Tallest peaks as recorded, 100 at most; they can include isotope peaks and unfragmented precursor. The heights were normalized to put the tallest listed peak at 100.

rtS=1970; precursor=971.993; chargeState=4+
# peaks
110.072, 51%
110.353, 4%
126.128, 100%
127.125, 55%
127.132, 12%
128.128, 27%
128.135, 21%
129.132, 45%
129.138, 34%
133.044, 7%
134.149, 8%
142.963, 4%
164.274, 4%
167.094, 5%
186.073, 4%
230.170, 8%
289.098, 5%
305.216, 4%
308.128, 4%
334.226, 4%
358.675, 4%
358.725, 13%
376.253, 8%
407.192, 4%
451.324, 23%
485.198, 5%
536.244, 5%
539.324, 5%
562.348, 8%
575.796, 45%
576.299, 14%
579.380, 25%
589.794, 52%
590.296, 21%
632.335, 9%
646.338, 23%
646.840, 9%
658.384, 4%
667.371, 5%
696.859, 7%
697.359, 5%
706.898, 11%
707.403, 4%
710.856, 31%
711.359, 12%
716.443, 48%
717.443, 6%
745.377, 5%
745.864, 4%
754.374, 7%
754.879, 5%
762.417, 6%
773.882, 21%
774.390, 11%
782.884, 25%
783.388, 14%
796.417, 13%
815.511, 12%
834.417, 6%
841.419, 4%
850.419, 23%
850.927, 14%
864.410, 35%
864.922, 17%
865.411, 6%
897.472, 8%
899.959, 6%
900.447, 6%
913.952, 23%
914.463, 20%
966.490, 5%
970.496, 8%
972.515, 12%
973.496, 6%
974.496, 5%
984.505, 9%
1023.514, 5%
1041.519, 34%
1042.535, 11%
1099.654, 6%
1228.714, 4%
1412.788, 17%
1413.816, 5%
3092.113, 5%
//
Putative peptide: [TMTpro]-AYQETSGHLESGYVISGTC[Carbamidomethyl]QPSEGNLVHQK[TMTpro]
Estimated confidence: 99%
Modifications: a TMTpro tag on the N-terminus, carbamidomethylation on C19 and a TMTpro tag on K30; Formula: C155[13C]14H264N42[15N]4O56S; Intensity explained: 78%; Bonds covered: 22 of 29; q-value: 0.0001; Measured neutral mass: 3883.943 Da
Peak annotations: 110.072 -> immonium H | 126.128 -> reporter ion | 127.125 -> reporter ion | 127.132 -> reporter ion | 128.128 -> reporter ion | 128.135 -> reporter ion | 129.132 -> reporter ion | 129.138 -> reporter ion | 133.044 -> immonium C(cam) | 134.149 -> reporter ion | 289.098 -> int C[Carbamidomethyl]Q | 305.216 -> cleaved tag | 308.128 -> int SGY | 358.725 -> y3^2 | 376.253 -> b1 | 407.192 -> int SGYV | 451.324 -> y1 | 485.198 -> int PSEGN | 539.324 -> b2 | 562.348 -> y2-NH3 | 579.380 -> y2 | 589.794 -> b8^2 | 590.296 -> b8^2 M+1 | 646.338 -> b9^2 | 646.840 -> b9^2 M+1 | 667.371 -> b3 | 706.898 -> y10^2 | 707.403 -> y10^2 M+1 | 710.856 -> b10^2 | 711.359 -> b10^2 M+1 | 716.443 -> y3 | 717.443 -> y3 M+1 | 745.377 -> b11-H2O^2 | 745.864 -> b11-NH3^2 | 754.374 -> b11^2 | 754.879 -> b11^2 M+1 | 762.417 -> y11-NH3^2 | 773.882 -> b12-H2O^2 | 774.390 -> b12-H2O^2 M+1 | 782.884 -> b12^2 | 783.388 -> b12^2 M+1 | 796.417 -> b4 | 815.511 -> y4 | 864.410 -> b13^2 | 897.472 -> b5 | 913.952 -> b14^2 | 966.490 -> b6-H2O | 984.505 -> b6 | 1023.514 -> b7-H2O | 1041.519 -> b7 | 1042.535 -> b17^2 | 1099.654 -> y7 | 1228.714 -> y8 | 1412.788 -> y10

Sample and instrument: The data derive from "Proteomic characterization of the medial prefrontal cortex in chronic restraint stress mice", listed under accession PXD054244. Taxonomy: Mus musculus. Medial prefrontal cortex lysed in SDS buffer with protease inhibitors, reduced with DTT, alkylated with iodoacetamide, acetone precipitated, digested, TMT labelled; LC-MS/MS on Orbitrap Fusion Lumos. The protease here was trypsin. Tandem mass spectra were obtained on Orbitrap Fusion Lumos.